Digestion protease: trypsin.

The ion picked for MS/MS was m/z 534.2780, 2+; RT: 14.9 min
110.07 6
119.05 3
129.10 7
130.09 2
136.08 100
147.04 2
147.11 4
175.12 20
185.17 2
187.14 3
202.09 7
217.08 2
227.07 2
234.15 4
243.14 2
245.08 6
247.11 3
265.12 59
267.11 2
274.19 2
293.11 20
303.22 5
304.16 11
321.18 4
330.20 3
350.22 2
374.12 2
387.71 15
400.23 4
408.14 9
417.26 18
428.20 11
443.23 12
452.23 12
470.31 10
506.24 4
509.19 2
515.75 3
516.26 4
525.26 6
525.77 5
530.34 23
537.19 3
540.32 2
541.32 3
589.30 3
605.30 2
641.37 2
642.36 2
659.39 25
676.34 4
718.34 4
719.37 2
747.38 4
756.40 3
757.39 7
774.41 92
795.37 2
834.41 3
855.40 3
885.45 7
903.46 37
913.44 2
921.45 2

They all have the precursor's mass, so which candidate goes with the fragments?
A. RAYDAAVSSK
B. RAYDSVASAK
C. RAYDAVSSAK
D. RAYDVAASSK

D fits best.

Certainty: 99%
Assignments: 129.10 [y1-H2O]; 130.09 [y1-NH3]; 136.08 [Imm-Y]; 147.11 [y1]; 234.15 [y2]; 506.24 [b4]; 525.77 [prec-NH3++]; 605.30 [b5]; 676.34 [b6]; 747.38 [b7]; 834.41 [b8]; 921.45 [b9]